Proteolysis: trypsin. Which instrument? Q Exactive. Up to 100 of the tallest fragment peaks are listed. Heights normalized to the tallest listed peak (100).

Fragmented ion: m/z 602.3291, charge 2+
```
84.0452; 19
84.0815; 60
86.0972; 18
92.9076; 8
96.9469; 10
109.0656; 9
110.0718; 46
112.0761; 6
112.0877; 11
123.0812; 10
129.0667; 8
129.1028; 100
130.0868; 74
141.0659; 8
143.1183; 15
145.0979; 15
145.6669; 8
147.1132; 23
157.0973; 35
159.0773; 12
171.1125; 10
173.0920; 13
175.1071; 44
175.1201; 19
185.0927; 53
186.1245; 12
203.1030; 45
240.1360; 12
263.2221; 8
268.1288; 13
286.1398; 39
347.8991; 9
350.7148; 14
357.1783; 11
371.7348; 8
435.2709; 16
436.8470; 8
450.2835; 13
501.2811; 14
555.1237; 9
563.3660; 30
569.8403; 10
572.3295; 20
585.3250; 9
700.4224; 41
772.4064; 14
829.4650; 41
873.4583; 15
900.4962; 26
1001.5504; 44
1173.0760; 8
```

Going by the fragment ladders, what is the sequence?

The neutral mass calculated from the precursor m/z 602.3291 and charge 2+ is 1202.644 Da.

y-ion ladder, read starting at the C-terminus, from H2O plus a proton (19.018):
y1 147.1132: +128.0954 = K
y3 450.2835: +303.1703 = possibly F + R
y4 563.3660: +113.0825 = L/I
y5 700.4224: +137.0564 = H
y6 829.4650: +129.0426 = E
y7 900.4962: +71.0312 = A
y8 1001.5504: +101.0542 = T
Beyond the last y ion, up to the whole peptide (MH+): 202.10 = tentatively T + T

These steps get as far as [202.10]TAEHL[303.1703]K, leaving the gaps open. I and L are not distinguished.

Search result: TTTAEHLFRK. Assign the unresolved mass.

202.10 = TT (calculated 202.095)
303.1703 = FR (calculated 303.170)
The peptide's calculated mass is 1202.641 Da.

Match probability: 99%
Fragment annotation: 129.1028 y1-H2O; 130.0868 y1-NH3; 84.0815 immonium K-NH3; 185.0927 b2-H2O; 110.0718 immonium H; 203.1030 b2; 175.1071 a2; 1001.5504 y8; 829.4650 y6; 700.4224 y5; 286.1398 b3-H2O; 563.3660 y4; 900.4962 y7; 147.1132 y1; 84.0452 immonium E-H2O; 86.0972 immonium L/I; 145.0979 int. TA-CO; 501.2811 y8^2+; 350.7148 y5^2+; 450.2835 y3; 173.0920 int. TA; 112.0877 immonium R-NH3; 357.1783 b4-H2O